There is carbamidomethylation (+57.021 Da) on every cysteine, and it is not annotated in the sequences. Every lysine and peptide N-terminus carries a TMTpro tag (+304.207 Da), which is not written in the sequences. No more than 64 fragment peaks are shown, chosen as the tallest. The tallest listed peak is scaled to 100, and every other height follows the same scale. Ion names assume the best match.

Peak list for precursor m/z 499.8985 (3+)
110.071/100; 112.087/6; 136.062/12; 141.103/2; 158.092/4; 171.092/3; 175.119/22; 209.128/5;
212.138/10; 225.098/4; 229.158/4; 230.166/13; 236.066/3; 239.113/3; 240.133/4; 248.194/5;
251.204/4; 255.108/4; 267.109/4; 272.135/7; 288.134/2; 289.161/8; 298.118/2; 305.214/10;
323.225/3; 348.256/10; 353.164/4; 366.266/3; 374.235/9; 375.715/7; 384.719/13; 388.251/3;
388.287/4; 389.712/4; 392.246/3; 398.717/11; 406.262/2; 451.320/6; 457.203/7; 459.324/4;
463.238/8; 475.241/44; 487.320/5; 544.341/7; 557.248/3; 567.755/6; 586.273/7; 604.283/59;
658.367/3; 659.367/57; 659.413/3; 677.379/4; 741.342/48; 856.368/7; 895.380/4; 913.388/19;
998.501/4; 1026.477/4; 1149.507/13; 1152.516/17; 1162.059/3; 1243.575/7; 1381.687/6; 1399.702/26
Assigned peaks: 175.119 = y1 | 289.161 = y2 | 475.241 = y3 | 604.283 = y4 | 741.342 = y5 | 856.368 = y6 | 913.388 = y7 | 457.203 = y7++ | 1026.477 = y8 | 158.092 = y1-NH3 | 272.135 = y2-NH3 | 586.273 = y4-H2O | 895.380 = y7-H2O | 487.320 = b2-H3PO4 | 544.341 = b3-H3PO4 | 659.367 = b4-H3PO4 | 398.717 = b5-H3PO4++ | 463.238 = b6-H3PO4++ | 239.113 = int. HE-CO | 267.109 = int. HE | 110.071 = imm. H | 112.087 = imm. R-NH3 | 305.214 = intact tag
Peptide matches:
1. S[+79.9663]LGDHEWNR (secure)
Chemical formula: C55[13C]7H94N17[15N]2O22P
Monoisotopic mass: 1496.6734 Da
Matched intensity: 65%
Taxon: Rattus norvegicus
Residues whose order the peaks leave open: none

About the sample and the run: Species of origin: Rattus norvegicus. The sample: material: hippocampus; time: aged (70 weeks old at start); extract: phosphopeptide enrichment; tmt mix: ethanol gavage and water gavage rats; fraction: 4. Digested with trypsin. Acquisition was done on Q Exactive HF.